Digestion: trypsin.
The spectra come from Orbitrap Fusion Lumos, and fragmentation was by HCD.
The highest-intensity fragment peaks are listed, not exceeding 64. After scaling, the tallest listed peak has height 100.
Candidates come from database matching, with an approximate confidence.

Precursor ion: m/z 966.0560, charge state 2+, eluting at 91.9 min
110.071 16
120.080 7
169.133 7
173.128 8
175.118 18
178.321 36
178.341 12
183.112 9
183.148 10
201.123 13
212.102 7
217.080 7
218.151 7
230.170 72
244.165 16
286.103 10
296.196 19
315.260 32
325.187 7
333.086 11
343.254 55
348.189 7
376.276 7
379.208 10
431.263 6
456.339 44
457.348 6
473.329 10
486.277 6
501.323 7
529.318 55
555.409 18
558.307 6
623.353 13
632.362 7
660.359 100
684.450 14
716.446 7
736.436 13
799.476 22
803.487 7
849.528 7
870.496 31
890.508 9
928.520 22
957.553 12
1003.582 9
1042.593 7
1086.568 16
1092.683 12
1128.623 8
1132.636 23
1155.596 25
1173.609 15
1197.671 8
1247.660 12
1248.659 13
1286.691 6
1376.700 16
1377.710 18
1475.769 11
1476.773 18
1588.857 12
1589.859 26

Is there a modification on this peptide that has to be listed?
Yes. What should be reported: a TMT 6/10/11-plex tag on the N-terminus.

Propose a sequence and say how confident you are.
(tmt)-ILVEDELSSPVVVFR
Chance of being right: 99%

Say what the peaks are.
[(175.118, "y1"), (716.446, "y6"), (803.487, "y7"), (890.508, "y8"), (1003.582, "y9"), (1132.636, "y10"), (1247.660, "y11"), (1376.700, "y12"), (1475.769, "y13"), (1588.857, "y14"), (343.254, "b1"), (456.339, "b2"), (555.409, "b3"), (684.450, "b4"), (799.476, "b5"), (928.520, "b6"), (1128.623, "b8"), (558.307, "y10-NH3^2"), (1197.671, "b9-H2O"), (315.260, "a1"), (957.553, "precursor-NH3^2"), (296.196, "internal PVV"), (120.080, "immonium F"), (230.170, "whole tag"), (1248.659, "y11 13C"), (1377.710, "y12 13C"), (1476.773, "y13 13C")]

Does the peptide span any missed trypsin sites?
No site was missed.

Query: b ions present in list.
b1, b2, b3, b4, b5, b6 and b8.